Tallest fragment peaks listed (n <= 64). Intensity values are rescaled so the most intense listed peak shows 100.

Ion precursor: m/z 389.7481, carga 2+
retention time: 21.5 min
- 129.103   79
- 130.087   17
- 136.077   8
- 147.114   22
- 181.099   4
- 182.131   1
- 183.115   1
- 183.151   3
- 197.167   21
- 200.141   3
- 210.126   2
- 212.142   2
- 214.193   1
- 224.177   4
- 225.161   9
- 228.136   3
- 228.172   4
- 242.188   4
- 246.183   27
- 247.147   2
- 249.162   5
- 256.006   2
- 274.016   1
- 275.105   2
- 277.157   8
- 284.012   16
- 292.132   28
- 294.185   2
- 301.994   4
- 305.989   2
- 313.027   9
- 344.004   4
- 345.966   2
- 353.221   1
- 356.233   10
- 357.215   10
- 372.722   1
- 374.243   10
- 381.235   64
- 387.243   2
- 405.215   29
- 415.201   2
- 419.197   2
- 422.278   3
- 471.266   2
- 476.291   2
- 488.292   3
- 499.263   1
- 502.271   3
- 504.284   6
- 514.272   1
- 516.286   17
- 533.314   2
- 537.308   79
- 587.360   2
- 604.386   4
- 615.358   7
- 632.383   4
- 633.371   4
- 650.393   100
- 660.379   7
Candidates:
- KLYQVK [0.99]
Modifications: none
Formula: C37H63N9O9
Mass error: +8.7 ppm
From protein: Macrophage-capping protein (CAPG, P40121)
Position in protein: 138-143
Taxon: Homo sapiens
Neutral mass: 777.482 Da
Order taken from the database: none
Interpreted peaks: 129.103: y1-H2O; 130.087: y1-NH3; 136.077: Imm-Y; 147.114: y1; 200.141: internal QV-CO; 214.193: a2; 224.177: b2-H2O; 225.161: b2-NH3; 228.136: internal QV; 228.172: y2-H2O; 242.188: b2; 246.183: y2; 249.162: internal LY-CO; 277.157: internal LY; 292.132: internal YQ; 356.233: y3-H2O; 357.215: y3-NH3; 374.243: y3; 381.235: p-NH3++; 387.243: b3-H2O; 405.215: internal LYQ; 504.284: internal LYQV; 516.286: b4-NH3; 533.314: b4; 537.308: y4; 604.386: a5; 615.358: b5-NH3; 632.383: b5; 633.371: y5-NH3; 650.393: y5

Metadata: The sample originates from Homo sapiens. The protease used was trypsin. MS2 fragmentation method: HCD.